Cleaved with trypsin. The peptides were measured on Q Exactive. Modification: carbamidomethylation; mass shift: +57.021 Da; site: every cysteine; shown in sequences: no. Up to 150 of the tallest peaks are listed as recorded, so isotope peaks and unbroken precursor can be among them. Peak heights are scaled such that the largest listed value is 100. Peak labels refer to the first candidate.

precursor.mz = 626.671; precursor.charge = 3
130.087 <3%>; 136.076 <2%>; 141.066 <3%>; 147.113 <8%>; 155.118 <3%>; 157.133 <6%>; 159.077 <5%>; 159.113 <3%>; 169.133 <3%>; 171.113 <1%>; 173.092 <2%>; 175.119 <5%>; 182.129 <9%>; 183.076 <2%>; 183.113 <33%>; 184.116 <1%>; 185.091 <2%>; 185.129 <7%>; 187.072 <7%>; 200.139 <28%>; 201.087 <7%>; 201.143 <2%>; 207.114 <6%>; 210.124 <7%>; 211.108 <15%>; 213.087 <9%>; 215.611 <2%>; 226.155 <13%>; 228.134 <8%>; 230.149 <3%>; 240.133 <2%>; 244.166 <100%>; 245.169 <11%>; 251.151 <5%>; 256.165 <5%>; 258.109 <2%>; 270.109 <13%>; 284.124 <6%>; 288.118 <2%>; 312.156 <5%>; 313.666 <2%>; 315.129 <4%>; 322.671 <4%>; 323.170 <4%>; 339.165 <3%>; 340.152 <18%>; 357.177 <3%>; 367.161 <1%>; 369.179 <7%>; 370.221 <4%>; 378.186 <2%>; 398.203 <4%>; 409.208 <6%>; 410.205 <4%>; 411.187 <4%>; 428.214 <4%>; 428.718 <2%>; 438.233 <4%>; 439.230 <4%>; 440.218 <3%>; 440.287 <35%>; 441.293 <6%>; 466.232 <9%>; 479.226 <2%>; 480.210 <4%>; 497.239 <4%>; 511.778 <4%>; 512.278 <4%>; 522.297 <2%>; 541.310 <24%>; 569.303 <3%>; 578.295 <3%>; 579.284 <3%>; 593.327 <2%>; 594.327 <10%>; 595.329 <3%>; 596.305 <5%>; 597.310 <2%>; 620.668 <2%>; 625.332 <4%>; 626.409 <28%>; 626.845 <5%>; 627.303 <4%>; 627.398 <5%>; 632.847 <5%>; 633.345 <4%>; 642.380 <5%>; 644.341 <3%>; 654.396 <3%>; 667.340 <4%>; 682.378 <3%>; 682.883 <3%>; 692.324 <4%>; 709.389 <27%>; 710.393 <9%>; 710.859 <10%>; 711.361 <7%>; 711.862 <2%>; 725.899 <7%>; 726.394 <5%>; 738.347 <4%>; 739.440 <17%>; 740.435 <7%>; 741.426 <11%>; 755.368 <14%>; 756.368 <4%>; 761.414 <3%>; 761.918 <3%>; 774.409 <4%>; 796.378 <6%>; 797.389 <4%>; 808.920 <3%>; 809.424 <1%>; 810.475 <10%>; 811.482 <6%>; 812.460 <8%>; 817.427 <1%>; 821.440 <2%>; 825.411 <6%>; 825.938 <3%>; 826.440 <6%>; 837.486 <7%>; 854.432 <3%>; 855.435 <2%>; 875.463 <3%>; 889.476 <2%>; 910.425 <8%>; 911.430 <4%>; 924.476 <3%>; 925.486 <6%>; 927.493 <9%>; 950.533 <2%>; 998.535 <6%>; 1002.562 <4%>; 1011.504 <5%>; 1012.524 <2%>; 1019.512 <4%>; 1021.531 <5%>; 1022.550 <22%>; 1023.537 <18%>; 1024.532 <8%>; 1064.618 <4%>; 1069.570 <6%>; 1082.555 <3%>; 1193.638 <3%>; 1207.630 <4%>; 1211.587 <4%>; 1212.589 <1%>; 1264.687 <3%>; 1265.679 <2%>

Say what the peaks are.
| m/z | ion |
|---|---|
| 130.087 | y1-17 |
| 141.066 | int. AS-18 |
| 147.113 | y1 |
| 159.077 | int. AS |
| 171.113 | int. VA |
| 173.092 | int. EA-28 |
| 183.076 | int. EA-18 |
| 185.091 | int. DP-28 |
| 200.139 | a2 |
| 201.087 | int. EA |
| 201.143 | a2 M+1 |
| 210.124 | b2-18 |
| 211.108 | b2-17 |
| 213.087 | int. DP |
| 226.155 | y2-18 |
| 228.134 | b2 |
| 244.166 | y2 |
| 245.169 | y2 M+1 |
| 270.109 | int. PGD |
| 288.118 | int. EAS |
| 312.156 | int. DPV |
| 315.129 | int. AEN |
| 339.165 | b3-18 |
| 340.152 | b3-17 |
| 357.177 | b3 |
| 367.161 | int. PGDP |
| 369.179 | int. GDPV |
| 398.203 | int. KPGD |
| 409.208 | int. DPVP |
| 410.205 | b4-18 |
| 411.187 | b4-17 |
| 428.214 | b4 |
| 440.287 | y4 |
| 441.293 | y4 M+1 |
| 466.232 | int. PGDPV |
| 497.239 | b5-18 |
| 594.327 | y6-18 |
| 595.329 | y6-18 M+1 |
| 596.305 | b6-18 |
| 597.310 | b6-18 M+1 |
| 620.668 | p-18^3 |
| 632.847 | y12^2 |
| 633.345 | y12^2 M+1 |
| 667.340 | b7-18 |
| 682.378 | y13^2 |
| 682.883 | y13^2 M+1 |
| 709.389 | y7 |
| 710.393 | y7 M+1 |
| 710.859 | b14-18^2 |
| 711.361 | b14-18^2 M+1 |
| 711.862 | b14-18^2 M+2 |
| 725.899 | y14^2 |
| 726.394 | y14^2 M+1 |
| 761.414 | y15^2 |
| 761.918 | y15^2 M+1 |
| 796.378 | b8-18 |
| 797.389 | b8-18 M+1 |
| 808.920 | b16-18^2 |
| 809.424 | b16-18^2 M+1 |
| 817.427 | y16-17^2 |
| 825.938 | y16^2 |
| 826.440 | y16^2 M+1 |
| 837.486 | y8 |
| 910.425 | b9-18 |
| 911.430 | b9-18 M+1 |
| 1064.618 | y10 |
| 1264.687 | y12 |
| 1265.679 | y12 M+1 |

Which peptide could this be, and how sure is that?
QVEASVAENLKPGDPVPK
Chance of being right: 99%
Next best: none
Apparently also in the isolation window: ALAADASLPPATR, 2+, precursor 627.35. Ions: y1 175.119, b2 185.129, b3 256.165, y5 541.310, y6 654.396, y7 741.426, y8 812.460, y9 927.493, y11 1069.570